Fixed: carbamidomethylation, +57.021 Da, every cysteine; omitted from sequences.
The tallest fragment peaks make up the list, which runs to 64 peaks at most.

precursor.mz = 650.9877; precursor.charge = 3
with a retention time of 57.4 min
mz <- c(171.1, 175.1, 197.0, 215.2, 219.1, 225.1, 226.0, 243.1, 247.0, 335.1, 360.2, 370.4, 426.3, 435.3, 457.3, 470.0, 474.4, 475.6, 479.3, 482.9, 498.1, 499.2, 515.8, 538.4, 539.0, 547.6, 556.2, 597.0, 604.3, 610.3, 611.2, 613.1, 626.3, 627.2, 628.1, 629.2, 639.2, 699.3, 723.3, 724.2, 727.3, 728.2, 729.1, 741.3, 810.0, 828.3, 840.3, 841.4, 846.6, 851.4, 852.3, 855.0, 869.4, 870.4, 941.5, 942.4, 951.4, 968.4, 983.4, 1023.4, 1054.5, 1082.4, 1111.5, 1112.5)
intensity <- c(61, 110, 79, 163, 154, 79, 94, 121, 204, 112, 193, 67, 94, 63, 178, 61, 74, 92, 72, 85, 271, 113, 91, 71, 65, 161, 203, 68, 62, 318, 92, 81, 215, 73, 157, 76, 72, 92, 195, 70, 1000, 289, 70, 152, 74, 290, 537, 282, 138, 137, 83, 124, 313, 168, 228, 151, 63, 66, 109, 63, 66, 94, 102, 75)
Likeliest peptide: EIGRGDLQNQLTQYCR
Posterior probability: 99%
Error: +1.8 ppm; Backbone bonds with an ion: 11 of 15; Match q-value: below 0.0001; Species: Filifactor alocis; Observed mass: 1949.941 Da
Matched peaks: y1 +R (175.1), y2 +C (335.1), y3 +Y (498.1), y4 +Q (626.3), y5 +T (727.3), y6 +L (840.3), y7 +Q (968.4), y8 +N (1082.4), y14++ (855.0), b2 +EI (243.1), b6 (628.1), b7 +L (741.3), b8 +Q (869.4), b8++ (435.3), b9 +N (983.4), b10 +Q (1111.5), b10++ (556.2), b11++ +L (613.1), y7-NH3 (951.4), b2-H2O (225.1), b6-H2O (610.3), b7-H2O (723.3), b8-H2O (851.4), b8-H2O++ (426.3), y3 iso1 (499.2), y4 iso1 (627.2), b6 iso1 (629.2), y5 iso1 (728.2), y6 iso1 (841.4), b8-H2O iso1 (852.3), b8 iso1 (870.4), b10 iso1 (1112.5)

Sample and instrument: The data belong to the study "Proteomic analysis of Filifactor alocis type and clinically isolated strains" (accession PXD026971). Sample origin: Filifactor alocis. Sample details: material: cells; medium: fastidious anaerobe agar; time: 3 days; extract: tryptic digest (PreOmics iST). The digest was prepared with trypsin. These are HCD spectra acquired on Orbitrap Fusion. Low-resolution MS/MS; allow 0.5 m/z on fragment masses.